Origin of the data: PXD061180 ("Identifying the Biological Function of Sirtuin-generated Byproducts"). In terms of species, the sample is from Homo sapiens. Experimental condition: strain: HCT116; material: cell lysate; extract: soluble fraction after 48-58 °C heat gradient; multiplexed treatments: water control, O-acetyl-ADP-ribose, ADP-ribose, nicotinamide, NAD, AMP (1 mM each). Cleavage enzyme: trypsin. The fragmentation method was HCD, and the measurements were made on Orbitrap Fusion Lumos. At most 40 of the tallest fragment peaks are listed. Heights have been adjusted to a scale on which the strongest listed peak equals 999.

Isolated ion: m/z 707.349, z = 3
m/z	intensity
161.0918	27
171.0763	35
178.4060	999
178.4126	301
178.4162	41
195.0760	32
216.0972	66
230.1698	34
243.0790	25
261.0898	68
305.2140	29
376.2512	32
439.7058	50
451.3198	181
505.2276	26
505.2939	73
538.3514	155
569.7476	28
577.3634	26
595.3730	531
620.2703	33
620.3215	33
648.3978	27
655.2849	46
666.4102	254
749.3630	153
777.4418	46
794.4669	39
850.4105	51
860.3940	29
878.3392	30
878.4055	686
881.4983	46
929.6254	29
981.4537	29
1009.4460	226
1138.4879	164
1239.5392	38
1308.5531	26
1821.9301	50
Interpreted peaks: 451.3198 y1; 538.3514 y2; 595.3730 y3; 666.4102 y4; 794.4669 y5; 881.4983 y6; 376.2512 b1; 505.2939 b2; 620.3215 b3; 749.3630 b4; 878.4055 b5; 1009.4460 b6; 1138.4879 b7; 1239.5392 b8; 577.3634 y3-H2O; 648.3978 y4-H2O; 777.4418 y5-NH3; 860.3940 b5-H2O; 1308.5531 b9-H2O; 850.4105 a5; 981.4537 a6; 216.0972 int(SQ); 243.0790 int(EM-H2O); 261.0898 int(EM); 305.2140 whole tag
Peptide: [TMTpro]-AES[Formyl]EEMETSQAGSK[TMTpro]
P(correct): 90%
Other candidates: none
Matched intensity: 63%
Cleavages seen: 13 of 13
Protein: Heat shock 70 kDa protein 4 (HSPA4, P34932)
Protein positions: 544-557
Order taken from the database: none